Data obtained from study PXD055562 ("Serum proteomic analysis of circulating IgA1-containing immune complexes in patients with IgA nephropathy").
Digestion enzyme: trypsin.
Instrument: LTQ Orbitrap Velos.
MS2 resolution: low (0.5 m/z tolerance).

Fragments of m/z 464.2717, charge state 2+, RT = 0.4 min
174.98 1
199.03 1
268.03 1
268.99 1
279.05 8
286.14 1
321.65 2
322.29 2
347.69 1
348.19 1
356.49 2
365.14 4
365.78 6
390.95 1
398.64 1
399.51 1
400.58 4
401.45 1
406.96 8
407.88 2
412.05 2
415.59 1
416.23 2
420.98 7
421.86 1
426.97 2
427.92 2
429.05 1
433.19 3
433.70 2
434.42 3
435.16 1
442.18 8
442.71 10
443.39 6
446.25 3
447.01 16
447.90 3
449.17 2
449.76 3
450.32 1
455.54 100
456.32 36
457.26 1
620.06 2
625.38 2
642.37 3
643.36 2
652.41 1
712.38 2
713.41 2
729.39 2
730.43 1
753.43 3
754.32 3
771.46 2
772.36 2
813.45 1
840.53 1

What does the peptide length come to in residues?
Residue count: 8.

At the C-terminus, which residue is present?
The residue is arginine (R).

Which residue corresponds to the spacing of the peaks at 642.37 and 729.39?
The separation is 87.02, consistent with serine (S) at residue mass 87.03.

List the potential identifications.
PTSPLRTR
Confidence in the match: secure, 98%
Competing matches: none close

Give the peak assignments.
mz,ion
455.54,p-H2O++
642.37,y5+
712.38,y6-NH3+
729.39,y6+
730.43,y6+ isotope
753.43,b7+

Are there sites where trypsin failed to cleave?
Yes, 1: after R6.